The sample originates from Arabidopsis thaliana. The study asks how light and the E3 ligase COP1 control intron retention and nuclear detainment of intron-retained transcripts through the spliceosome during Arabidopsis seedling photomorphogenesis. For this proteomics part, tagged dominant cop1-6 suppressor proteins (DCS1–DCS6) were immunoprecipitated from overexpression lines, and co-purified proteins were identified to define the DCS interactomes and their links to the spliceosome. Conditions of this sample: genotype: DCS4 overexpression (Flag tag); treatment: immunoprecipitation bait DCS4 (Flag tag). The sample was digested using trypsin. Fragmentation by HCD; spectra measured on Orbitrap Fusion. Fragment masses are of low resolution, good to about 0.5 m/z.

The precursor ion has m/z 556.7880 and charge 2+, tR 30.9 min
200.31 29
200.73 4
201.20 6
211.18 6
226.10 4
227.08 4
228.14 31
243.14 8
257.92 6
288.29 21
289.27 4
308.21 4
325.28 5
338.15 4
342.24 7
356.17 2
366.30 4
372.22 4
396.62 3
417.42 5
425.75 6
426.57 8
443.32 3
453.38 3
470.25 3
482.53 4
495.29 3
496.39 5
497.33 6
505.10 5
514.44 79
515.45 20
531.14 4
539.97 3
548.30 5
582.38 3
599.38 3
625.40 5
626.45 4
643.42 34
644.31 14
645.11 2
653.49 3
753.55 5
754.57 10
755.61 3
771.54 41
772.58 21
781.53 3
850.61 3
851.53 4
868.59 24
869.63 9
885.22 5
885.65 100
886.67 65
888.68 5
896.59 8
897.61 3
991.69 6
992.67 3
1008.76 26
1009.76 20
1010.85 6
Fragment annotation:
288.29	y2
417.42	y3
514.44	y4
643.42	y5
771.54	y6
885.65	y7
228.14	b2
342.24	b3
470.25	b4
599.38	b5
496.39	y4-H2O
497.33	y4-NH3
625.40	y5-H2O
753.55	y6-H2O
754.57	y6-NH3
868.59	y7-NH3
211.18	b2-NH3
325.28	b3-NH3
453.38	b4-NH3
582.38	b5-NH3
200.31	a2
515.45	y4 M+1
644.31	y5 M+1
755.61	y6-NH3 M+1
772.58	y6 M+1
869.63	y7-NH3 M+1
886.67	y7 M+1
Interpretation: NLNQEPEIR
Certainty: near certain
Not ruled out: none close
Theoretical neutral mass: 1111.5622 Da; Precursor mass error: -0.7 ppm; Explained intensity: 74%; Measured neutral mass: 1111.561 Da; Termini: one end was not made by the enzyme; Order taken from the database: N1-L2, I8-R9